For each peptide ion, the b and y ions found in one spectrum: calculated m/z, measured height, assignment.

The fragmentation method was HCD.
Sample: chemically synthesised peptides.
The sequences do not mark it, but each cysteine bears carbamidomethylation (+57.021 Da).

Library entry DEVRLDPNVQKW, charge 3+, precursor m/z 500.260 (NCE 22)
205.097 999 (y1)
231.129 122 (y3++)
245.077 4592 (b2)
250.627 263 (b4++)
280.663 906 (y4++)
307.169 93 (b5++)
333.192 1476 (y2)
337.685 52 (y5++)
344.145 378 (b3)
364.682 3489 (b6++)
386.211 10000 (y6++)
413.209 1249 (b7++)
443.725 272 (y7++)
461.251 4370 (y3)
470.230 2399 (b8++)
519.764 1683 (b9++)
560.319 3210 (y4)
578.317 1277 (y9++)
583.794 176 (b10++)
613.330 677 (b5)
627.851 6826 (y10++)
647.841 111 (b11++)
674.362 1092 (y5)
692.373 224 (y11++)
728.357 7563 (b6)
771.415 1615 (y6)
825.410 622 (b7)
886.442 90 (y7)
939.453 2568 (b8)
999.526 61 (y8)
1038.521 198 (b9)
1166.580 179 (b10)

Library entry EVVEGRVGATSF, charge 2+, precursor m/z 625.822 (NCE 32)
166.086 7725 (y1)
229.118 5845 (b2)
253.118 4912 (y2)
328.187 530 (b3)
449.243 323 (b9++)
482.225 2047 (y5)
511.767 220 (y10++)
581.293 223 (y6)
670.352 648 (b6)
737.394 491 (y7)
769.420 278 (b7)
794.416 6704 (y8)
826.442 329 (b8)
897.479 1000 (b9)
923.458 8677 (y9)
998.527 1086 (b10)
1022.527 10000 (y10)

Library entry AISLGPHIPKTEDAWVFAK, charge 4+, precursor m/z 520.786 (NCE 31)
147.113 1399 (y1)
183.113 164 (y3++)
185.128 2036 (b2)
218.150 1054 (y2)
272.160 190 (b3)
365.218 1409 (y3)
464.287 710 (y4)
514.609 556 (y13+++)
533.764 198 (y9++)
546.959 1096 (y14+++)
565.967 2234 (y15+++)
597.811 328 (y10++)
603.661 1056 (y16+++)
632.672 10000 (y17+++)
646.338 1475 (y11++)
650.366 876 (y5)
670.367 483 (y18+++)
702.880 984 (y12++)
721.403 789 (y6)
771.409 353 (y13++)
808.925 85 (b15++)
819.936 385 (y14++)
836.430 1196 (y7)
848.446 2333 (y15++)
904.988 264 (y16++)
948.504 226 (y17++)
965.473 720 (y8)
1066.520 642 (y9)
1291.668 915 (y11)

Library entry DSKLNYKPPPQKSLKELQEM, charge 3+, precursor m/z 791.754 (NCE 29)
150.058 2152 (y1)
203.066 479 (b2)
279.101 1072 (y2)
331.161 2603 (b3)
407.159 989 (y3)
425.227 146 (b7++)
444.245 4617 (b4)
473.753 1135 (b8++)
520.244 422 (y4)
522.280 909 (b9++)
553.300 275 (y9++)
558.288 2034 (b5)
634.835 509 (b11++)
665.855 1088 (y11++)
698.883 1153 (b12++)
714.382 2091 (y12++)
721.352 2012 (b6)
742.399 8335 (b13++)
762.908 10000 (y13++)
777.381 940 (y6)
798.941 513 (b14++)
826.956 2448 (y14++)
849.446 3420 (b7)
862.988 546 (b15++)
890.465 456 (y7)
908.487 2162 (y15++)
927.510 667 (b16++)
946.499 646 (b8)
965.509 5278 (y16++)
977.497 1495 (y8)
984.052 1664 (b17++)
1022.051 3906 (y17++)
1048.081 2227 (b18++)
1105.592 667 (y9)
1112.602 616 (b19++)
1330.703 630 (y11)
1524.809 301 (y13)

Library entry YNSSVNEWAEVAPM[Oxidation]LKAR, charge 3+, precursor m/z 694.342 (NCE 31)
175.119 1603 (y1)
246.156 1130 (y2)
278.114 7725 (b2)
365.146 1350 (b3)
366.215 4597 (y6++)
374.251 905 (y3)
401.734 1761 (y7++)
451.268 568 (y8++)
487.335 921 (y4)
515.789 767 (y9++)
551.308 1486 (y10++)
644.348 2222 (y11++)
708.869 985 (y12++)
731.423 10000 (y6)
765.890 3237 (y13++)
794.332 583 (b7)
802.460 6675 (y7)
815.424 1660 (y14++)
858.941 1761 (y15++)
901.529 3726 (y8)
902.457 4194 (y16++)
959.478 1312 (y17++)
1030.571 3848 (y9)
1101.609 4226 (y10)
1180.491 296 (b10)
1287.688 1711 (y11)
1416.730 240 (y12)

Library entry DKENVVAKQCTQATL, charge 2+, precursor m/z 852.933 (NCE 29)
233.150 1440 (y2)
244.129 1908 (b2)
373.172 1766 (b3)
432.245 649 (y4)
487.215 1248 (b4)
586.283 3816 (b5)
637.314 591 (b11++)
685.352 4641 (b6)
701.343 2358 (b12++)
736.862 3044 (b13++)
756.389 2891 (b7)
787.386 6953 (b14++)
795.419 10000 (y14++)
884.484 1694 (b8)
949.477 2246 (y8)
1012.542 1310 (b9)
1020.514 3660 (y9)
1119.583 3301 (y10)
1332.694 583 (y12)